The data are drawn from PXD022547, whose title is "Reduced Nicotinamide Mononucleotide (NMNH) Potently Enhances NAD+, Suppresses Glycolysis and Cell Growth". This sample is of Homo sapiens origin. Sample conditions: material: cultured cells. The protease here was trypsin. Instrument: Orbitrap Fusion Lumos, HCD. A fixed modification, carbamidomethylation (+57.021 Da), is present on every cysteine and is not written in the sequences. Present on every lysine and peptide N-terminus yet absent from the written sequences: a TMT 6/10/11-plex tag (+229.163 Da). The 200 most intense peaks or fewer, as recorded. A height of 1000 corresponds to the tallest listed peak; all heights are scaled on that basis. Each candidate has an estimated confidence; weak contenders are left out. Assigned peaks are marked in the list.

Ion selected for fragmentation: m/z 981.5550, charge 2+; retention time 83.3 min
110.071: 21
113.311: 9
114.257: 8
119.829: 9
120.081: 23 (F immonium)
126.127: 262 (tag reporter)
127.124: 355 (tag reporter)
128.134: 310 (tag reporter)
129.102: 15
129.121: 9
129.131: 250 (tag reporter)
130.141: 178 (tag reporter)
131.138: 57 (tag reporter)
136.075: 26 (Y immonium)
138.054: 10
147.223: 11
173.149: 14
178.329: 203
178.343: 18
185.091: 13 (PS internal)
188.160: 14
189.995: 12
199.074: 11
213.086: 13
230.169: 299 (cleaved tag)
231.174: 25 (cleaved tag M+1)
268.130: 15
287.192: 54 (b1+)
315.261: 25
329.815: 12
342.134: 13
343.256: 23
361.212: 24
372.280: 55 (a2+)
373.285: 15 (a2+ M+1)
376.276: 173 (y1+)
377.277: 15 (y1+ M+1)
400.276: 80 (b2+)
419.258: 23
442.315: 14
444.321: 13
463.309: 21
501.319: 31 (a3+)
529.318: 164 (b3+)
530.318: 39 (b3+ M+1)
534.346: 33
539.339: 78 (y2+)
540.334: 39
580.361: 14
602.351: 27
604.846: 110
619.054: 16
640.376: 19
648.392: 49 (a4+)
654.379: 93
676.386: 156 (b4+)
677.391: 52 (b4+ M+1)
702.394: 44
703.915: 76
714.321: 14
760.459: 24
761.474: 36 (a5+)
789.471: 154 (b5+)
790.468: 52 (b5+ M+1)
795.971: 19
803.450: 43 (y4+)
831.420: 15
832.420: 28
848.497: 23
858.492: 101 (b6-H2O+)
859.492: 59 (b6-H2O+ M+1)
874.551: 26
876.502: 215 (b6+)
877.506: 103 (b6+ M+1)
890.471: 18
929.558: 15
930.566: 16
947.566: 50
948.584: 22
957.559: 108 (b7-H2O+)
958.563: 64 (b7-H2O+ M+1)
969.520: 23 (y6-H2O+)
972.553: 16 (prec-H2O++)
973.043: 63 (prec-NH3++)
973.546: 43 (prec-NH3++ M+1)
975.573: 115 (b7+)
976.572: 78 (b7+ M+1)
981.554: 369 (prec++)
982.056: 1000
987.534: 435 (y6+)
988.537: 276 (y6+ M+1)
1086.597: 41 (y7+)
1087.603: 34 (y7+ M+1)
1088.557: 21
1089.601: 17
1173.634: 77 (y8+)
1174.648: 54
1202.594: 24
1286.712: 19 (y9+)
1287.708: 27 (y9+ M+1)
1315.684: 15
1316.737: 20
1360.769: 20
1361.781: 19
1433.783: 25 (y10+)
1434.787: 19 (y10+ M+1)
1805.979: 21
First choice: GLEFLSVPSTYYK
Estimated probability: 99%
Next best: none found
Mods: only the fixed ones; Molecular formula: C88[13C]8H146N16[15N]2O25; Theoretical neutral mass: 1961.0916 Da; Share of listed intensity explained: 68%; Backbone bonds with an ion: 10 of 12; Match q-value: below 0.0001; Organism: Homo sapiens; Neutral mass: 1961.095 Da
Probable co-eluting peptide: IGNTGGMLDNILASK (2+), giving y2+ 463.309, y3+ 534.346, y6+ 874.551, b9+ 1088.557, b11+ 1315.684